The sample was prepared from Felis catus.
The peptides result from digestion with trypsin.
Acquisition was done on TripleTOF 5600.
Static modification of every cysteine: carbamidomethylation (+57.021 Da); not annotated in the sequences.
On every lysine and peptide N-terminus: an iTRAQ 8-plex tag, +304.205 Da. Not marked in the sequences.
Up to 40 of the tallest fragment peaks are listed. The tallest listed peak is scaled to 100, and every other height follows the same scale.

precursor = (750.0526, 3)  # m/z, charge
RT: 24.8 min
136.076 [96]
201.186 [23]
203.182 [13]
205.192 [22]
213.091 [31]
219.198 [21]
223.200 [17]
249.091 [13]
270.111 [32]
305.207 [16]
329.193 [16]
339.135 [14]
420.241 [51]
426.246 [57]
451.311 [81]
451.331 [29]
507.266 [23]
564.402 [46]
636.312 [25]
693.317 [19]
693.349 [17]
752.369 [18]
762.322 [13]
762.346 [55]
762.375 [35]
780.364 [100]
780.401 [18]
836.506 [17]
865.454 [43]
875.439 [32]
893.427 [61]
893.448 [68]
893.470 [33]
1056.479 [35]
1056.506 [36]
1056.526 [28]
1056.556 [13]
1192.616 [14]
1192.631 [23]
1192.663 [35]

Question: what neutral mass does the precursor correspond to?
2247.136 Da [(m/z − 1.00728) × 3].

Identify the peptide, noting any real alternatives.
DSEGSLYPDGSSGQLK
Confidence: 0.99
Alternatives: none

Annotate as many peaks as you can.
136.076 immonium Y; 420.241 b1; 451.311 y1; 507.266 b2; 564.402 y2; 636.312 b3; 693.349 b4; 752.369 a5; 762.346 b5-18; 780.364 b5; 836.506 y5; 865.454 a6; 875.439 b6-18; 893.448 b6; 1056.506 b7; 1192.663 y9

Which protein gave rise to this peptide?
ferroxidase (HEPH, A0ABI7X3M2), residues 157 to 172.

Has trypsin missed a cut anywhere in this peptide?
Zero.